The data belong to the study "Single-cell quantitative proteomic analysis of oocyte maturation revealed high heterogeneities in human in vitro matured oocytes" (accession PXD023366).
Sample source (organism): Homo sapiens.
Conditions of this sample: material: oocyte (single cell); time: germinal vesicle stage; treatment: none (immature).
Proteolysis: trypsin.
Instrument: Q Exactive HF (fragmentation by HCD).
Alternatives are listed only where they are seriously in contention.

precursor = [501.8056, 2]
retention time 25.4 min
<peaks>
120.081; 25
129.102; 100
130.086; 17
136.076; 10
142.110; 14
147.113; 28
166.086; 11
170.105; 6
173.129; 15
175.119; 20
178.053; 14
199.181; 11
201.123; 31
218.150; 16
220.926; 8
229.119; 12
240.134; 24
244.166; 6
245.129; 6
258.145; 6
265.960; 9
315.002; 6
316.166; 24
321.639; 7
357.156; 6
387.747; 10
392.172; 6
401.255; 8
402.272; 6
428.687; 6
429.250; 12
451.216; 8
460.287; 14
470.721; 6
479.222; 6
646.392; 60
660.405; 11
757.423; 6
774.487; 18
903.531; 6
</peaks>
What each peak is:
- y1+ +K, 147.11
- y2+ +A, 218.15
- y4+ +AI, 402.27
- y6+ +PF, 646.39
- y7+ +K, 774.49
- y7++, 387.75
- y8+ +E, 903.53
- b2+ +VE, 229.12
- y1-H2O+, 129.10
- y1-NH3+, 130.09
- a2+, 201.12
- int. PFA, 316.17
- int. PFAI, 429.25
- imm. F, 120.08
Likeliest peptide: VEKPFAIAK
Confidence in the match: 99%
Mods: none
Error: +5.7 ppm
Intensity explained: 59%
Cleavages seen: 6 of 8
Source protein: Peptidyl-prolyl cis-trans isomerase B (PPIB, P23284)
Position in protein: 207-215
Organism: Homo sapiens
Neutral mass: 1001.597 Da